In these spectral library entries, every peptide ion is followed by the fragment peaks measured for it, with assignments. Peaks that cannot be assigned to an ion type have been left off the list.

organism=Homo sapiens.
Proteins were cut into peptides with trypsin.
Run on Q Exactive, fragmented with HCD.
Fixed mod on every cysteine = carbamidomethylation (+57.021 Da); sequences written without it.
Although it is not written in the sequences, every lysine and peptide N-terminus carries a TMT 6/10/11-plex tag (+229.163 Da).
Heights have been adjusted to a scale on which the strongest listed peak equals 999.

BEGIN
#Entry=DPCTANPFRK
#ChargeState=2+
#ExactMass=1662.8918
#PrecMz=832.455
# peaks
133.043:17 [imm C(cam)]
230.170:340 [intact tag]
258.091:19 [int. PC]
345.197:576 [b1]
359.140:16 [int. PCT]
376.275:177 [y1]
515.351:16 [y2-NH3]
531.815:14 [y7²⁺]
544.219:20 [int. PCTAN]
611.829:16 [y8²⁺]
660.358:999 [y9²⁺]
703.329:23 [b4]
759.472:107 [y4-NH3]
774.367:19 [b5]
776.496:101 [y4]
823.451:20 [p-H2O²⁺]
823.941:287 [p-NH3²⁺]
860.414:18 [a6]
873.511:25 [y5-NH3]
888.411:102 [b6]
961.580:19 [y6]
1045.598:19 [y7-NH3]
1062.631:29 [y7]
1302.675:95 [y9-NH3]
1319.708:684 [y9]
END
ID confidence: 99%

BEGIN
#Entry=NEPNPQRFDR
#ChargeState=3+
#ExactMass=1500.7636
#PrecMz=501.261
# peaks
158.092:56 [y1-NH3]
175.119:861 [y1]
212.103:101 [int. PN]
226.119:45 [int. PQ]
230.170:466 [intact tag]
316.219:32 [a1]
344.213:432 [b1]
382.220:32 [int. PQR]
401.204:60 [y6-NH3²⁺]
409.716:106 [y6²⁺]
437.214:53 [y3]
445.261:369 [a2]
456.227:32 [b2-NH3]
473.256:999 [b2]
515.265:352 [y8²⁺]
533.284:45 [b7²⁺]
576.289:92 [y4-NH3]
644.317:98 [int. PQRFD]
656.358:179 [a4]
664.329:131 [b9²⁺]
667.325:46 [b4-NH3]
684.350:301 [b4]
704.350:112 [y5-NH3]
801.401:417 [y6-NH3]
1012.500:114 [y8-NH3]
END
ID confidence: 95%

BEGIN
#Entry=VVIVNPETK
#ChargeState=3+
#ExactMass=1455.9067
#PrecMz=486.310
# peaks
199.108:169 [int. PE-CO]
213.159:17 [int. VI]
214.118:20 [int. VN]
227.102:147 [int. PE]
230.170:507 [intact tag]
301.244:145 [a1]
329.238:375 [b1]
343.207:93 [y4-H2O²⁺]
352.212:106 [y4²⁺]
376.275:392 [y1]
400.312:59 [a2]
428.307:906 [b2]
458.769:24 [y6²⁺]
459.312:40 [y2-H2O]
477.323:681 [y2]
513.395:94 [a3]
541.391:999 [b3]
588.356:215 [y3-H2O]
606.366:264 [y3]
612.464:41 [a4]
640.459:392 [b4]
685.407:45 [y4-H2O]
703.418:237 [y4]
726.506:38 [a5]
754.502:170 [b5]
END
ID confidence: 99%